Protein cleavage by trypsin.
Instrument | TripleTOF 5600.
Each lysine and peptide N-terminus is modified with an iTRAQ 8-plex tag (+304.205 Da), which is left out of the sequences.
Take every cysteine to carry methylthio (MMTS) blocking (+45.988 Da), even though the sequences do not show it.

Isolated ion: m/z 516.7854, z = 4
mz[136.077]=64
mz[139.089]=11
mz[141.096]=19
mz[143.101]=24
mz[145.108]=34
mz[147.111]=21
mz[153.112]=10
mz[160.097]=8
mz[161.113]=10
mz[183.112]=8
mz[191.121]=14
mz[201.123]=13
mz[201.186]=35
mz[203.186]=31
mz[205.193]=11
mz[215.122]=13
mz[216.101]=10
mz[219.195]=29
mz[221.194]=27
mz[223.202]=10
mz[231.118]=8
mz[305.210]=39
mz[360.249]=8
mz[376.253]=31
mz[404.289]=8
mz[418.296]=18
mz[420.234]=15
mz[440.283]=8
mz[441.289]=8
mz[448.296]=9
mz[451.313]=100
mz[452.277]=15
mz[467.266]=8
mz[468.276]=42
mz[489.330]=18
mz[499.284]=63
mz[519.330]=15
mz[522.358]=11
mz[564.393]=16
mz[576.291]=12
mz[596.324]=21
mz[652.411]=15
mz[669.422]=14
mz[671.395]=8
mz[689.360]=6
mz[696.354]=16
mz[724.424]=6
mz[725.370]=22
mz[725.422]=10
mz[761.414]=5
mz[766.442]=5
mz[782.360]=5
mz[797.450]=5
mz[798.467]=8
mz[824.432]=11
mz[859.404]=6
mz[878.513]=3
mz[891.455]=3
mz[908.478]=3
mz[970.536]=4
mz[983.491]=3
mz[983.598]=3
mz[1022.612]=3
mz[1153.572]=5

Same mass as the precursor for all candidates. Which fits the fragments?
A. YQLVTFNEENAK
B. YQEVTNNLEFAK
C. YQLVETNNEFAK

Final answer: B, YQEVTNNLEFAK. Counting the matched b and y ions gives 4 for A, 9 for B and 6 for C.

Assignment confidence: 0.99
Peak identities:
136.077 → imm(Y)
305.210 → intact tag
440.283 → a(1)
451.313 → y(1)
468.276 → b(1)
522.358 → y(2)
596.324 → b(2)
669.422 → y(3)
725.370 → b(3)
798.467 → y(4)
824.432 → b(4)
908.478 → b(5)-17
1153.572 → b(7)